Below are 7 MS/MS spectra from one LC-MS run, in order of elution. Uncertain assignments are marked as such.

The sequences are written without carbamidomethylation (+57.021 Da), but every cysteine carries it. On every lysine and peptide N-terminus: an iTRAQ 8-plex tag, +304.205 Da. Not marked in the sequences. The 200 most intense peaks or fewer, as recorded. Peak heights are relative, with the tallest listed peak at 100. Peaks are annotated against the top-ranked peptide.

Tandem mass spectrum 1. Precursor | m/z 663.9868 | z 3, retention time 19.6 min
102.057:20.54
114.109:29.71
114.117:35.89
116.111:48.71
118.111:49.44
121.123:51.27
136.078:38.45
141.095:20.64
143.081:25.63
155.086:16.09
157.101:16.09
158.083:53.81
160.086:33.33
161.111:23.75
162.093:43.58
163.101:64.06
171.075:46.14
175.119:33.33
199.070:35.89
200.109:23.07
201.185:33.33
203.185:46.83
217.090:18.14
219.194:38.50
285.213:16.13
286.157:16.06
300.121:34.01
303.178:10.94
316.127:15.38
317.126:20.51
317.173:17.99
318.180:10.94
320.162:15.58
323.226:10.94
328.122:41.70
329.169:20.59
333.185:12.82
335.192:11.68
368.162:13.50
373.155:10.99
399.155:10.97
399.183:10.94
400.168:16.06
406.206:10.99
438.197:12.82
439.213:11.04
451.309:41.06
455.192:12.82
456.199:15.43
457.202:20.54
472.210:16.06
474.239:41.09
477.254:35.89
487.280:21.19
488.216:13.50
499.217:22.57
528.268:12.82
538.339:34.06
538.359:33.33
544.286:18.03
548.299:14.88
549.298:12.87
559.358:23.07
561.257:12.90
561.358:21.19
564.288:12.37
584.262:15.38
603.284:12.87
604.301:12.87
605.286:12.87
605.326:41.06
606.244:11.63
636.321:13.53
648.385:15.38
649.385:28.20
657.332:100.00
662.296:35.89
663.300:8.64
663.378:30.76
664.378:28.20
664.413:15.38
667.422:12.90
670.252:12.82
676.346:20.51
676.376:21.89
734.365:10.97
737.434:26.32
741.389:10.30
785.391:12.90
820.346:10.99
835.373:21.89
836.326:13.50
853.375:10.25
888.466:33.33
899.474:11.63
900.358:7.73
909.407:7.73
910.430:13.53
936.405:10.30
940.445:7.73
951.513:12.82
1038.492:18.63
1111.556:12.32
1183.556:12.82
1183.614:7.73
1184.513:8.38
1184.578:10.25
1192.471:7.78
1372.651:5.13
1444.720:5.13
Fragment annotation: no ion series assigned
What it could be: unassigned

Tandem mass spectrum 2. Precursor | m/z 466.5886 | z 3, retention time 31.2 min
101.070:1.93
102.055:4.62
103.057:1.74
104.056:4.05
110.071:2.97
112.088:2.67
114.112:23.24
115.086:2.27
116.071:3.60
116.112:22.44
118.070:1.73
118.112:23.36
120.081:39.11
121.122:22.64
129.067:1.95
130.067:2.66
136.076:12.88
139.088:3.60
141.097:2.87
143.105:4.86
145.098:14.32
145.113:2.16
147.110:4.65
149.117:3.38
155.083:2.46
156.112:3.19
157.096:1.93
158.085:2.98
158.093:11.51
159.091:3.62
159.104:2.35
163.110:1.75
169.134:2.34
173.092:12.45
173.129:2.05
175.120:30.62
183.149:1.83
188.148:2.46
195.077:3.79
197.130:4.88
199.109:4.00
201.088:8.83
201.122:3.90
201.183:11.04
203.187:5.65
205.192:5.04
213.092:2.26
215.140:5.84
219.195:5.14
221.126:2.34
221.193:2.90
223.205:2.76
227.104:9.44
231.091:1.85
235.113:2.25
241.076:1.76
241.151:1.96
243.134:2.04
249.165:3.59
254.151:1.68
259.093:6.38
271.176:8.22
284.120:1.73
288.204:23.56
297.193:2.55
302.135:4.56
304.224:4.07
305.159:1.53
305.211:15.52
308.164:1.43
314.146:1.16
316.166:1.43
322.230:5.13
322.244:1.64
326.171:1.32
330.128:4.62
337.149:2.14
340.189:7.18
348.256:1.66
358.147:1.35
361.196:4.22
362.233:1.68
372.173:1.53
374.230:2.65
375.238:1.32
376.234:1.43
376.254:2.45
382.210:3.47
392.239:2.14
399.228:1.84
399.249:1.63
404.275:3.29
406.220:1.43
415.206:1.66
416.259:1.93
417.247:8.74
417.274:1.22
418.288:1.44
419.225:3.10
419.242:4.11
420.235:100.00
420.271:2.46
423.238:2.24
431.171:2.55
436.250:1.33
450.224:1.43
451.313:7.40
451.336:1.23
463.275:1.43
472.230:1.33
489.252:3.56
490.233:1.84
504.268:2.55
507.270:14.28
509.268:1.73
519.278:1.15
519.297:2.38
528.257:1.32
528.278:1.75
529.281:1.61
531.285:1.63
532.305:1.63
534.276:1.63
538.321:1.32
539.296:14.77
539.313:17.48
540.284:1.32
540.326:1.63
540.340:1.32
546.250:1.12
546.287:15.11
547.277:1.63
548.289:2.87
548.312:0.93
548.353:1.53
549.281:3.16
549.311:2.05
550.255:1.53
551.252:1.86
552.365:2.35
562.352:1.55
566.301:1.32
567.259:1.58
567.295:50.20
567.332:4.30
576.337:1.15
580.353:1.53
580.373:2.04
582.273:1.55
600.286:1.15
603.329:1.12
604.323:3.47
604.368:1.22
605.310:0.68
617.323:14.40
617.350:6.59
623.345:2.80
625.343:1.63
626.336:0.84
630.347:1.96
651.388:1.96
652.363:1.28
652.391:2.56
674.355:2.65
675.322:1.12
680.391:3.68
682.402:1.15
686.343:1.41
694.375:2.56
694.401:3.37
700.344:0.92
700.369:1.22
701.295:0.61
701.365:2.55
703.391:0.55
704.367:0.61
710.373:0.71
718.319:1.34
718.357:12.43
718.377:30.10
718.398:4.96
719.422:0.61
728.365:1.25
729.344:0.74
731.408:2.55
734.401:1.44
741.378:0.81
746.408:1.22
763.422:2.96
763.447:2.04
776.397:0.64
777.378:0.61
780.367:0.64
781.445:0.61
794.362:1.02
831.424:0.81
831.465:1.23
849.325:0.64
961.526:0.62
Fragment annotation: no ion series assigned
What it could be: none found

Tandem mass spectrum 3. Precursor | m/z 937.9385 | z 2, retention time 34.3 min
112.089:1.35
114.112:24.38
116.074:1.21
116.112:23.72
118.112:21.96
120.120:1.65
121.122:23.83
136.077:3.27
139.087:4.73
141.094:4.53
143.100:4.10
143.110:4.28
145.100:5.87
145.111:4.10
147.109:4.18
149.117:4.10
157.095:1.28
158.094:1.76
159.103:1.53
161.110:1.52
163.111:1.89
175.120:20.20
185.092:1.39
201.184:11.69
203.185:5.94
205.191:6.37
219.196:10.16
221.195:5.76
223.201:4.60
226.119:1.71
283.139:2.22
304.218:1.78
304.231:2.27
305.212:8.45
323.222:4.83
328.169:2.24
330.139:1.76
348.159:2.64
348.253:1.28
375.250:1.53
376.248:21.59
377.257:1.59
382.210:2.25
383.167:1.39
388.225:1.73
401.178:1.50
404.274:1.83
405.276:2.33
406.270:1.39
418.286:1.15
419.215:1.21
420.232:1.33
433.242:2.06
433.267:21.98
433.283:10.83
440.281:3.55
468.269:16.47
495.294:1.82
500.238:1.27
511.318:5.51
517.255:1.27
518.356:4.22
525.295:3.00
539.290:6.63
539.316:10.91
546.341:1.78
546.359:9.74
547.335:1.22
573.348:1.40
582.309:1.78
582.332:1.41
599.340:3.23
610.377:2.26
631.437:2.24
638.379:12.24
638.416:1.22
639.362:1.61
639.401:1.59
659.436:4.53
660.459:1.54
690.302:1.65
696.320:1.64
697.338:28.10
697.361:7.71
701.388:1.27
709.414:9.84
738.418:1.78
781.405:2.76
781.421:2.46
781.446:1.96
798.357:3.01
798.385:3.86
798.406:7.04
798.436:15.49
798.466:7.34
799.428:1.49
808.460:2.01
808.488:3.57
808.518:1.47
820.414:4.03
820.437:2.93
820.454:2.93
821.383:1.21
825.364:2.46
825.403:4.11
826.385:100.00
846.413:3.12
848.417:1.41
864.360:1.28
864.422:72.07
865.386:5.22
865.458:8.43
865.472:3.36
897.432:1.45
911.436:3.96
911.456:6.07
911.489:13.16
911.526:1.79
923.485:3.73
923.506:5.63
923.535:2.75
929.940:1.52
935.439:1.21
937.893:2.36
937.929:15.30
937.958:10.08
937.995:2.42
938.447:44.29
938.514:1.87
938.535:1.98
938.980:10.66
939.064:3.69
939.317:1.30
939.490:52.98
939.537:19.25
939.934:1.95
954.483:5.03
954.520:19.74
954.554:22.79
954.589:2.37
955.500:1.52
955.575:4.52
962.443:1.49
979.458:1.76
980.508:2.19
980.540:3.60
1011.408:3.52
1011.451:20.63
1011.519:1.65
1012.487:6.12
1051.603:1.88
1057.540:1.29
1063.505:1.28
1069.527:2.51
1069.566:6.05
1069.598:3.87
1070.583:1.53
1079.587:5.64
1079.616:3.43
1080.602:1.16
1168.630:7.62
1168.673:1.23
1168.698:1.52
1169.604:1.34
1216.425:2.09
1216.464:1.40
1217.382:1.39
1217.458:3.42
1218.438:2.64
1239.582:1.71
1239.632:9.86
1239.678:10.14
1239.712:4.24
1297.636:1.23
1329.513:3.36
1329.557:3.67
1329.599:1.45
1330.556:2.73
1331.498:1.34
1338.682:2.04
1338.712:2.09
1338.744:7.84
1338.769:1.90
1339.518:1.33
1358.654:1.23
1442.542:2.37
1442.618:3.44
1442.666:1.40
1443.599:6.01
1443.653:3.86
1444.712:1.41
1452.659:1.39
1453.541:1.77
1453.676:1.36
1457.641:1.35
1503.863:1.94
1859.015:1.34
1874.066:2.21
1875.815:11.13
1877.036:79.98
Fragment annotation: no ion series assigned
What it could be: no peptide assigned

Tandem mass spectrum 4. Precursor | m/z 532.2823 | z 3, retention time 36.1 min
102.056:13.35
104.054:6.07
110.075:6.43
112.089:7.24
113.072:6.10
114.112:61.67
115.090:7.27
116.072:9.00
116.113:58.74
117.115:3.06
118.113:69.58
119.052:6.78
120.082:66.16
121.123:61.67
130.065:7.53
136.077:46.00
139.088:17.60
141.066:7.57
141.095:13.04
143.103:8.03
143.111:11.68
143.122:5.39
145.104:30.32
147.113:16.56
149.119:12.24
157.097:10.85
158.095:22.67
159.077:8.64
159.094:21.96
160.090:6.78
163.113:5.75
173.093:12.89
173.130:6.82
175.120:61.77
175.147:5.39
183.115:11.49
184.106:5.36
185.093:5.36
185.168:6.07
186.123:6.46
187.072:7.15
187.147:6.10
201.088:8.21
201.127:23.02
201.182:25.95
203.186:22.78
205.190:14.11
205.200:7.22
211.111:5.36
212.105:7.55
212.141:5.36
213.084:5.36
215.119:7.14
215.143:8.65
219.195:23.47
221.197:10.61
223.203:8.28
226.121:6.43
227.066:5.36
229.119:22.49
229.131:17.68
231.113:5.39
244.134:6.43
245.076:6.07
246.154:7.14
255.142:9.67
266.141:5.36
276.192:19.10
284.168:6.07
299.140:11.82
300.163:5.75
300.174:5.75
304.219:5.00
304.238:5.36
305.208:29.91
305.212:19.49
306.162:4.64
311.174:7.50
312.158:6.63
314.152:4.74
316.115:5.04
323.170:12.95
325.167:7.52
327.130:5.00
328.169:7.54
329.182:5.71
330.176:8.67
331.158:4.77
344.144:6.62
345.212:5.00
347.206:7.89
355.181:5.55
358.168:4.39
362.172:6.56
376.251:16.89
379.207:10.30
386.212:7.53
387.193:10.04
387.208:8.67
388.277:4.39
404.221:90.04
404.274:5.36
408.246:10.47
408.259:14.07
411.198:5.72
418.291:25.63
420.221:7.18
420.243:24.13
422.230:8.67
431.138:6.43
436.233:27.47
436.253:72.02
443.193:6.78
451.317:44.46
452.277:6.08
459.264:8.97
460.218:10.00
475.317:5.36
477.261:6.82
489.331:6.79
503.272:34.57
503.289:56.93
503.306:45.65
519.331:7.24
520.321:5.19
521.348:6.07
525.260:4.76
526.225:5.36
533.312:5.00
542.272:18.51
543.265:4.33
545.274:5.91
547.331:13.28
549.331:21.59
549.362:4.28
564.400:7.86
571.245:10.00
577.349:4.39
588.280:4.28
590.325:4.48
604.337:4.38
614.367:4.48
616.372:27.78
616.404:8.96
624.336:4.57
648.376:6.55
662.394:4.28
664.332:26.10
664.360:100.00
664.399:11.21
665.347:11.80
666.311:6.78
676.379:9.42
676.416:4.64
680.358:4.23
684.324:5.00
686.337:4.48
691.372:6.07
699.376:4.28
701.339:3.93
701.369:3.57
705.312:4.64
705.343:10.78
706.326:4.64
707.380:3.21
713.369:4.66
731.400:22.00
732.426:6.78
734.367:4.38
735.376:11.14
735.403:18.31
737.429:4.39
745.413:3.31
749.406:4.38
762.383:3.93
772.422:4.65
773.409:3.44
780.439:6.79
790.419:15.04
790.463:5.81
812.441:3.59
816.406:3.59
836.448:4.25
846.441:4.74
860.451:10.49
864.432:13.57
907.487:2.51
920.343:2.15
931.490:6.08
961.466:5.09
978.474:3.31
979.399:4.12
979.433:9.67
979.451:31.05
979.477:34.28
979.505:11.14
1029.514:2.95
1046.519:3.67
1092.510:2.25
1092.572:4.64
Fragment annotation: no ion series assigned
What it could be: no reliable match

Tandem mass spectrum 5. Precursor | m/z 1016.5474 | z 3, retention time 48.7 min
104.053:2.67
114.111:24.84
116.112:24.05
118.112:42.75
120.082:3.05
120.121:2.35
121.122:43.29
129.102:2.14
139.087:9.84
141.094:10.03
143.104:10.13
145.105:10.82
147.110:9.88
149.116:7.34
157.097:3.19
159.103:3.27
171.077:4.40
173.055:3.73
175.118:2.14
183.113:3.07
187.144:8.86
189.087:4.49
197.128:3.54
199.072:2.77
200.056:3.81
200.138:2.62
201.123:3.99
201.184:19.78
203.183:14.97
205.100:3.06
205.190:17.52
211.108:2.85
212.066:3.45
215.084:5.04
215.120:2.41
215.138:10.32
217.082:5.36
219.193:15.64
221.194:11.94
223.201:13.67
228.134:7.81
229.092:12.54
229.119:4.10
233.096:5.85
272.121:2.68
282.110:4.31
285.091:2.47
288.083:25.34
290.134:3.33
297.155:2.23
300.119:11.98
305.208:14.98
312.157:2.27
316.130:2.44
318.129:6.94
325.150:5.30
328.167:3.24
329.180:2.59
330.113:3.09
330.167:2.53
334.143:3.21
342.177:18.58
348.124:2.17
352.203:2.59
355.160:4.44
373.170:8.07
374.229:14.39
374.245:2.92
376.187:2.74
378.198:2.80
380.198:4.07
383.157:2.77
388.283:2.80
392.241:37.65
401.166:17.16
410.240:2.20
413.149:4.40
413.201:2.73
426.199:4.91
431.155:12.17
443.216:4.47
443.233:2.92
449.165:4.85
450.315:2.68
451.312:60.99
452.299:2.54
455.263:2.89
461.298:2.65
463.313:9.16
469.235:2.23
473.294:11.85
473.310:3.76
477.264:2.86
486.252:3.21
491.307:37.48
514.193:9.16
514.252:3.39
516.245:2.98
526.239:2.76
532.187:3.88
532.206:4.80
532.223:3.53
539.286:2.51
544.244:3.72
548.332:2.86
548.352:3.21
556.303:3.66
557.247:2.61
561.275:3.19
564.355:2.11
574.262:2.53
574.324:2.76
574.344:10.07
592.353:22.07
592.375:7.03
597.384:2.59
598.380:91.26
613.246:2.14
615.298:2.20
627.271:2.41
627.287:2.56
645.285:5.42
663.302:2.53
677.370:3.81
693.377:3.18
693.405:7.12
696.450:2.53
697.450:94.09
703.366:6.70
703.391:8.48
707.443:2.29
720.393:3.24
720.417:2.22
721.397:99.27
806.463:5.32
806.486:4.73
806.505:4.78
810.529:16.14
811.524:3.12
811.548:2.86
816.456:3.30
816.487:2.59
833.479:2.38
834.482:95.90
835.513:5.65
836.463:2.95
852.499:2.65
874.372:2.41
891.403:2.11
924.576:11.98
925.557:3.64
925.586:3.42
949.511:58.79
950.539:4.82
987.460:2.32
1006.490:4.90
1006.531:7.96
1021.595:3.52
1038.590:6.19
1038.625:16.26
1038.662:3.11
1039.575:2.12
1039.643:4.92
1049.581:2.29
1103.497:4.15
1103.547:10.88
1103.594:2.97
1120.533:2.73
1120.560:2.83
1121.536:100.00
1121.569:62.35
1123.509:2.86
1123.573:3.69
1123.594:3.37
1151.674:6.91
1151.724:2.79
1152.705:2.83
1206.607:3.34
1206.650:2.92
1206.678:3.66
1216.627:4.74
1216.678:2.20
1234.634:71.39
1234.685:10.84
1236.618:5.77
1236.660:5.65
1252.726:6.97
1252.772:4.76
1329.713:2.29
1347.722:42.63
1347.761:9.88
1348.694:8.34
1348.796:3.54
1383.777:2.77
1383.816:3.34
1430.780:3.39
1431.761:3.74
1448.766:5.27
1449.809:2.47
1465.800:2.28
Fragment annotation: no ion series assigned
What it could be: none found

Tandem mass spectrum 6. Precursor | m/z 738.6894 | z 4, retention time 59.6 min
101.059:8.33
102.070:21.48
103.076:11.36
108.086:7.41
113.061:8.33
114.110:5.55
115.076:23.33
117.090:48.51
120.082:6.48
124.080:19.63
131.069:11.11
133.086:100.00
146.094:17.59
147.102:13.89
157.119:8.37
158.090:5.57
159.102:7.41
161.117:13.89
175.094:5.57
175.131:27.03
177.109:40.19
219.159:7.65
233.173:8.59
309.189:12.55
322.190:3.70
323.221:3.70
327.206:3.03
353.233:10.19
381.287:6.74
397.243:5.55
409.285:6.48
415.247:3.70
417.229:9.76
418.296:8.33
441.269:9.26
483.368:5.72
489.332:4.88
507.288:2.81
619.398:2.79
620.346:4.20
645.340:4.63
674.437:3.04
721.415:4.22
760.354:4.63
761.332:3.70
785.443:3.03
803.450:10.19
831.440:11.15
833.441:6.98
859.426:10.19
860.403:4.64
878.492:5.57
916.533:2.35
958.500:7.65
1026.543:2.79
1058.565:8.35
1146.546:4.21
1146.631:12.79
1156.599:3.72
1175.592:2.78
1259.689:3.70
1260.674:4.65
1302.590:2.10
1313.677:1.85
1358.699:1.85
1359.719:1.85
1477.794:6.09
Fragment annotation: no ion series assigned
What it could be: unknown

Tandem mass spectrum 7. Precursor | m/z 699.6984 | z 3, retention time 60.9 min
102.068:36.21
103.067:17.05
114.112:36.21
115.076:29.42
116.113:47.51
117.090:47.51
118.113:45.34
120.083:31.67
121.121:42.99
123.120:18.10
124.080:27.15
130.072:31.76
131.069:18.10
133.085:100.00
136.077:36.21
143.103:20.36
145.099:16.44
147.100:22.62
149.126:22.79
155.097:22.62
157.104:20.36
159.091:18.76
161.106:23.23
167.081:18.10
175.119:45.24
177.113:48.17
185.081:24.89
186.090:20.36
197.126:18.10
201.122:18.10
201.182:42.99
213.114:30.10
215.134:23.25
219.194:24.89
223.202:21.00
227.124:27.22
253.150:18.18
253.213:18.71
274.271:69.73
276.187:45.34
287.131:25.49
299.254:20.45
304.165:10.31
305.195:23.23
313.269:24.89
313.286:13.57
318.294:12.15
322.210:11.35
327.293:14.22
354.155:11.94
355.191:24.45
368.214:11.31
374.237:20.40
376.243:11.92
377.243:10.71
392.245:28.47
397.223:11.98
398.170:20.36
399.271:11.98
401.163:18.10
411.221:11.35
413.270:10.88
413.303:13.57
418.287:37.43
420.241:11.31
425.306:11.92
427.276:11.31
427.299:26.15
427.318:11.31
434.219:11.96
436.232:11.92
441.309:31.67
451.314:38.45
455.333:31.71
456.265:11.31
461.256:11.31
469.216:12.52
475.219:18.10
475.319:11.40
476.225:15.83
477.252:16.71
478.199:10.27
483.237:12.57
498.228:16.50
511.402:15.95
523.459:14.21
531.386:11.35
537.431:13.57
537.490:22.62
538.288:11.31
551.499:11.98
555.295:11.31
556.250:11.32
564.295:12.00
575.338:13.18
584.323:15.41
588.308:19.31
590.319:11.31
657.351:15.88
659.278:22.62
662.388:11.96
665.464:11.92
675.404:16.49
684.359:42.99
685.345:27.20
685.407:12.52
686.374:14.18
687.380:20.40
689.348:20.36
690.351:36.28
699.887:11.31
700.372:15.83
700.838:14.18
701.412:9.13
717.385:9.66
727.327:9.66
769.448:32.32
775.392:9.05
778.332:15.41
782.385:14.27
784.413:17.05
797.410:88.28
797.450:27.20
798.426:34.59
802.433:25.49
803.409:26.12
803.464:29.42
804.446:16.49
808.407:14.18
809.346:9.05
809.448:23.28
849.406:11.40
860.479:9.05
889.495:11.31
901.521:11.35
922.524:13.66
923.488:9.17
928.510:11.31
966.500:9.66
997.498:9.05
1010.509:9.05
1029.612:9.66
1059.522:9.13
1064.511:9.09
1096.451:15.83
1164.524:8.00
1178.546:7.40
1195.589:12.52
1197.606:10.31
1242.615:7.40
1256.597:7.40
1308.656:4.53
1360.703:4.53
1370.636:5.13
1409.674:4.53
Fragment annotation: no ion series assigned
What it could be: unknown

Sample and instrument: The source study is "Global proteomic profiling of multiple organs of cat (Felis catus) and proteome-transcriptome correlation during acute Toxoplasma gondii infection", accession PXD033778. The material is from Felis catus. The sample: time: 7 days post-infection. Proteolysis: trypsin. Tandem mass spectra were obtained on TripleTOF 5600.